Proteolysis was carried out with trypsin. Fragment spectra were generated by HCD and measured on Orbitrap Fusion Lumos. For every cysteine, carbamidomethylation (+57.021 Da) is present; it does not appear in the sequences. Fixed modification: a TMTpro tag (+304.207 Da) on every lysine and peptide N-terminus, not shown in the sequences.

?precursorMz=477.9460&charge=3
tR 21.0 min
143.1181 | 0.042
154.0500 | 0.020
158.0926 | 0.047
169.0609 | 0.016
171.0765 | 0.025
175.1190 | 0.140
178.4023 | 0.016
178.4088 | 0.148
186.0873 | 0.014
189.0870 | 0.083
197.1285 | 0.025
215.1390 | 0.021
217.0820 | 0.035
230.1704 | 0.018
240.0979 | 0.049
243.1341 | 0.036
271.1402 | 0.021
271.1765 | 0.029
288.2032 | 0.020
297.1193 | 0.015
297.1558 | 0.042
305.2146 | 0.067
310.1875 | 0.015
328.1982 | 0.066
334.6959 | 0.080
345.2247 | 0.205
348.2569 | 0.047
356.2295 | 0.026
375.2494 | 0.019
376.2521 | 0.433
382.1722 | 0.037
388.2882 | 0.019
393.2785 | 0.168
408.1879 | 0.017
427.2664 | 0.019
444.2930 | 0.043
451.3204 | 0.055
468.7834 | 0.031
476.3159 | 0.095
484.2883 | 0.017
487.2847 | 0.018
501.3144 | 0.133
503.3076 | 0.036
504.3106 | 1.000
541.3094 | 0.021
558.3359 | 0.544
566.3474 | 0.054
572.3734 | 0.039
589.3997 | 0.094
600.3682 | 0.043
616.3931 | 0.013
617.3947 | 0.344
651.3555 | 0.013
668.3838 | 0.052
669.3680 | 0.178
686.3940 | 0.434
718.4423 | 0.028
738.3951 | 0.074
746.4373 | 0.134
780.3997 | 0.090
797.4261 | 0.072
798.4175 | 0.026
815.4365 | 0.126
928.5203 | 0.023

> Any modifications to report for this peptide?
Nope.

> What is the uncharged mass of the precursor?
1430.816 Da, found by subtracting 1.00728 from the m/z and multiplying the difference by 3.

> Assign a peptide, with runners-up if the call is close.
AQLEQGGVGIR
Probability: 99%
Competing matches: none

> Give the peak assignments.
175.12: y1, 288.20: y2, 345.22: y3, 444.29: y4, 501.31: y5, 558.34: y6, 686.39: y7, 815.44: y8, 928.52: y9, 376.25: b1, 504.31: b2, 617.39: b3, 746.44: b4, 158.09: y1-17, 271.18: y2-17, 328.20: y3-17, 427.27: y4-17, 484.29: y5-17, 541.31: y6-17, 669.37: y7-17, 797.43: y8-18, 798.42: y8-17, 487.28: b2-17, 600.37: b3-17, 348.26: a1, 476.32: a2, 589.40: a3, 718.44: a4, 186.09: int QG, 215.14: int LE-28, 243.13: int LE, 271.14: int GGVG, 305.21: whole tag

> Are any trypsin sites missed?
None.

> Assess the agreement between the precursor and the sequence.
We calculate m/z 477.9461, so the error is -0.3 ppm.

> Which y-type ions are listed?
y1, y2, y3, y4, y5, y6, y7, y8 and y9.